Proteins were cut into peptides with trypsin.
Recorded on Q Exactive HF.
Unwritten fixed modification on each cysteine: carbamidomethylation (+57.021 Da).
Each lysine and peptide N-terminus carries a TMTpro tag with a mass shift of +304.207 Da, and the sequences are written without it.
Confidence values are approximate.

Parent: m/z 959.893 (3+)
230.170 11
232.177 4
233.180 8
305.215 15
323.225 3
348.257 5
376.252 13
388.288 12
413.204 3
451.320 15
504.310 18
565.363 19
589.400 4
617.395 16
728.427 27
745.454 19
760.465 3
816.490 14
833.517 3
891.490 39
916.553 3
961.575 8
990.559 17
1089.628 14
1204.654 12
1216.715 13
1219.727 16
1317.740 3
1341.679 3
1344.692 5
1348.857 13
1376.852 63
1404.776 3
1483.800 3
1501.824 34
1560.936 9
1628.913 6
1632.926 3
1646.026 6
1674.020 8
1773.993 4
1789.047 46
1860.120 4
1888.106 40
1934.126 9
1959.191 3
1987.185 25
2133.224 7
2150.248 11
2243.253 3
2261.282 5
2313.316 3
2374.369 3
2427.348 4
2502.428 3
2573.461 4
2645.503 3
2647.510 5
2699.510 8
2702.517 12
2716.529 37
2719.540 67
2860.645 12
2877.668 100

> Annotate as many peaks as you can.
451.320 y1
565.363 y2
728.427 y3
891.490 y4
990.559 y5
1089.628 y6
1204.654 y7
1317.740 y8
1404.776 y9
1501.824 y10
1934.126 y11
2133.224 y13
2261.282 y14
2374.369 y15
2502.428 y16
376.252 b1
504.310 b2
617.395 b3
745.454 b4
816.490 b5
1376.852 b7
1560.936 b9
1674.020 b10
1789.047 b11
1888.106 b12
1987.185 b13
2150.248 b14
2313.316 b15
2427.348 b16
1483.800 y10-H2O
2243.253 y14-H2O
348.257 a1
589.400 a3
1348.857 a7
1646.026 a10
1860.120 a12
1959.191 a13
2877.668 precursor
413.204 internal PSID
760.465 internal QAQK
305.215 cleaved tag

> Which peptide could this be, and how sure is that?
- AQIQAQKPSIDVVYYNK - 0.99

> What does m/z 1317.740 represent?
The peak at m/z 1317.740 belongs to y8, i.e. the last 8 residues (IDVVYYNK), charge 1+.

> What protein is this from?
Sideroflexin-3 (Sfxn3, Q9JHY2), residues 303 to 319.

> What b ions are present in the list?
b1, b2, b3, b4, b5, b7, b9, b10, b11, b12, b13, b14, b15 and b16.